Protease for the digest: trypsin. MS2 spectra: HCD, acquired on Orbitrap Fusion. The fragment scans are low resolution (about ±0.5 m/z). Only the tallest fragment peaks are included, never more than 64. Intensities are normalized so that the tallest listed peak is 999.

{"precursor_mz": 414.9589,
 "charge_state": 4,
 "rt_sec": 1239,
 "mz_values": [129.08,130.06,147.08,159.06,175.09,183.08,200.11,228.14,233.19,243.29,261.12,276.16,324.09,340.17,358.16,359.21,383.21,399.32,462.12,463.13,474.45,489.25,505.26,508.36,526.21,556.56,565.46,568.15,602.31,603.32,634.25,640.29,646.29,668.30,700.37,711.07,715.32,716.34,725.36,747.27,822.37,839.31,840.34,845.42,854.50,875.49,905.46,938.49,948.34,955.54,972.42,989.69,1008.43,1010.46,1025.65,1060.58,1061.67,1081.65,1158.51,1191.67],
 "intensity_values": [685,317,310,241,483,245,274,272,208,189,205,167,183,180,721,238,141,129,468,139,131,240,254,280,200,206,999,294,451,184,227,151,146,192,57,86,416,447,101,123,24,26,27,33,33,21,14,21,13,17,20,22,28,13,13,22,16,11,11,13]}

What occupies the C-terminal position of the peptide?
Lysine, i.e. K.

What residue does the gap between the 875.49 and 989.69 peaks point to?
Gap: 114.20 | Match: asparagine (N) | Residue mass: 114.04

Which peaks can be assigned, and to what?
y1-H2O at 129.08 | y1 at 147.08 | y3 at 261.12 | y4-H2O at 340.17 | y4 at 358.16 | y4 13C at 359.21 | y5 at 505.26 | y6 at 634.25 | a7 at 640.29 | b7 at 668.30 | y13^2 at 700.37 | y8 at 875.49 | y9 at 989.69 | y10 at 1060.58 | y10 13C at 1061.67 | y11 at 1191.67

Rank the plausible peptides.
AADAHMANKLEFPGGK (high)

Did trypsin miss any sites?
1, C-terminal to K9.

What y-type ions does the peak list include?
y1, y3, y4, y5, y6, y8, y9, y10, y11 and y13.

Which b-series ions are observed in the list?
b7.

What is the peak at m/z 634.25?
Assignment for m/z 634.25: y6, i.e. the last 6 residues (EFPGGK), charge 1+.